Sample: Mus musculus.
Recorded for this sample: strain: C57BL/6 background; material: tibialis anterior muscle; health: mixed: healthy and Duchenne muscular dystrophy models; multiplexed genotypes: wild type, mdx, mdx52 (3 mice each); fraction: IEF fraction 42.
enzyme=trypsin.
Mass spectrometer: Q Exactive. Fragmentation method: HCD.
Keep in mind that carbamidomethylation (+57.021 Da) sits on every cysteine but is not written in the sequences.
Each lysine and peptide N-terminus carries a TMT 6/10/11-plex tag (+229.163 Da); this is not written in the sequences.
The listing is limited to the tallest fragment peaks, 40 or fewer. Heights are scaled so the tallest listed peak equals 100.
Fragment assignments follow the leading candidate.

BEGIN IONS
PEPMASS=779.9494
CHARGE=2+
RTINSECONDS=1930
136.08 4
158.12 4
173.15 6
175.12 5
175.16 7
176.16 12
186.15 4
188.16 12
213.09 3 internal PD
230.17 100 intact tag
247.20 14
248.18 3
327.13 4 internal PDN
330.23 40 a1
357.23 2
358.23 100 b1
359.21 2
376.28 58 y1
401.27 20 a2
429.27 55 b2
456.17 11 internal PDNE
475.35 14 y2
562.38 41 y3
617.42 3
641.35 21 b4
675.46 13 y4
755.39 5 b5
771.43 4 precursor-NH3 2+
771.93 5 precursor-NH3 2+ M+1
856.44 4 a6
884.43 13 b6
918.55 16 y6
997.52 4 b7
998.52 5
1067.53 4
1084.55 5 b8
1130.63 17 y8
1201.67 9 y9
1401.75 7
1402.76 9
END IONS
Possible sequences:
1. QAPDNEISVK (confidence 0.99)
PTMs: only the fixed ones | Molecular formula: C62[13C]8H117N15[15N]2O22 | Mass error: +4.8 ppm | Intensity explained: 84% | Bonds covered: 8 of 9 | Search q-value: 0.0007 | Protein match: Cell growth-regulating nucleolar protein (Lyar, Q08288) | Measured neutral mass: 1557.884 Da | Stretches of unproven order: P3-D4